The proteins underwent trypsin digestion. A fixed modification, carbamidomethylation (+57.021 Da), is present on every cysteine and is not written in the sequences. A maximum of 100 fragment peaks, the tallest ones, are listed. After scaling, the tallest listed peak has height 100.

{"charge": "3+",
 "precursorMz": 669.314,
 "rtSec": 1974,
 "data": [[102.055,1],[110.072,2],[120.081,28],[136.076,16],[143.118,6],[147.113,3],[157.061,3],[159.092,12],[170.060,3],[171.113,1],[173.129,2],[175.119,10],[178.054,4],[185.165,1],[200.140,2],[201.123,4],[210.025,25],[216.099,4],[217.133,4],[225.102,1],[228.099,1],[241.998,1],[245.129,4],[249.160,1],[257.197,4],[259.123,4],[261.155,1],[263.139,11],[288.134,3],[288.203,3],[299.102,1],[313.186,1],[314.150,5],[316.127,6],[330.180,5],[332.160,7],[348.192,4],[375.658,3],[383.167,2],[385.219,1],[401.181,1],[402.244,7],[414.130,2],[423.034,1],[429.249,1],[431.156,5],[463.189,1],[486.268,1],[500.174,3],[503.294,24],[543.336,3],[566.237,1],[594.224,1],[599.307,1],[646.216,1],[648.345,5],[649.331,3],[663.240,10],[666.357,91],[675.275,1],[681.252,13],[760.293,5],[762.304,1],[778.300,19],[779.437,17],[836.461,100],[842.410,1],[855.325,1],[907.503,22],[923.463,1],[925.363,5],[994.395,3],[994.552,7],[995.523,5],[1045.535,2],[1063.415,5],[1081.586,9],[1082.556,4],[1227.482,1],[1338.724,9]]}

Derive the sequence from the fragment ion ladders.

At charge 3+, a precursor m/z of 669.314 gives a neutral mass of 2004.920 Da.

The y series is read from the C-terminus and starts from water plus a proton (19.018):
y1 175.119: +156.101 = R
y2 288.203: +113.084 = L/I
y3 402.244: +114.041 = N
y4 503.294: +101.050 = T
y5 666.357: +163.063 = Y
y6 779.437: +113.080 = L/I
y7 836.461: +57.024 = G
y8 907.503: +71.042 = A
MH+ - last y ion: 1098.42 = an unread stretch

For the b series, read from the N-terminus and start from a proton (1.007):
b2 316.127: +315.120 = possibly E + W
b3 431.156: +115.029 = D
b4 594.224: +163.068 = Y
b5 681.252: +87.028 = S
b6 778.300: +97.048 = P
b7 925.363: +147.063 = F
b 1227.482: +302.119 = an unread stretch

Joining the ladders at b 925.363 and y 907.503: 174.07 = a mass that would fit S + S

Reading, N- to C-terminus: {315.120}DYSPF{174.07}AGLYTNLR (unresolved stretches are given as masses). Mass does not tell L from I, so L stands for either.

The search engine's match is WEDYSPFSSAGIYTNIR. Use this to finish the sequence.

315.120: WE, 315.122 by calculation
174.07: SS, 174.064 by calculation
Whole peptide: calculated 2004.922 Da, measured 2004.920.

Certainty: confident
Annotation: y1 = 175.12; y2 = 288.20; y3 = 402.24; y4 = 503.29; y5 = 666.36; y6 = 779.44; y7 = 836.46; y8 = 907.50; b2 = 316.13; b3 = 431.16; b4 = 594.22; b5 = 681.25; b6 = 778.30; b7 = 925.36; b11 = 1227.48; y3-NH3 = 385.22; y4-NH3 = 486.27; y5-H2O = 648.35; y5-NH3 = 649.33; b5-H2O = 663.24; b6-H2O = 760.29; b8-H2O = 994.40; a2 = 288.13; int. GI-CO = 143.12; int. GI = 171.11; int. TN = 216.10; int. PF-CO = 217.13; int. PF = 245.13; int. SPF-H2O = 314.15; int. SPF = 332.16; imm(E) = 102.06; imm(F) = 120.08; imm(Y) = 136.08; imm(W) = 159.09